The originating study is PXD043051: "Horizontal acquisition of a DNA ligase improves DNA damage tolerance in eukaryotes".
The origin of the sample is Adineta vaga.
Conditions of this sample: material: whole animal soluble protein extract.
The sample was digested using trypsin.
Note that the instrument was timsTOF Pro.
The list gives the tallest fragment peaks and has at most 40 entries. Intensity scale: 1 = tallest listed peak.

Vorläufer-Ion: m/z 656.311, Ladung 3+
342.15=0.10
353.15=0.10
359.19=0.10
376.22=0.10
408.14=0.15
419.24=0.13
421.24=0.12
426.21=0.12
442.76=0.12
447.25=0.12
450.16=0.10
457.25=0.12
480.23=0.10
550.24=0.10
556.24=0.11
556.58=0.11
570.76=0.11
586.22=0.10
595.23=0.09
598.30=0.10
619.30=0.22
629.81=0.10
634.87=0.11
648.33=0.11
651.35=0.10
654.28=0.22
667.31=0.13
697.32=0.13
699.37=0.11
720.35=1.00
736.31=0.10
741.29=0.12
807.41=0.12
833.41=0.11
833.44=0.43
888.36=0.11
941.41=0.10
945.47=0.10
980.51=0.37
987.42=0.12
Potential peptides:
1. FVDYEWFFITNEQTK	highly likely
Modified residues: none | Formula: C95H127N19O27 | Monoisotopic mass: 1965.9149 Da | Matched intensity: 46% | Cleavages seen: 6 of 14 | From protein: Fibrinogen C-terminal domain-containing protein (EDS130_LOCUS12073, A0A814LYY0) | Protein positions: 271-285 | Neutral mass: 1965.911 Da
What each peak is: y3 = 376.22; y5 = 619.30; y6 = 720.35; y7 = 833.44; y8 = 980.51; b5 = 654.28; b7 = 987.42; y3-NH3 = 359.19; y10-H2O++ = 648.33; internal-DYE = 408.14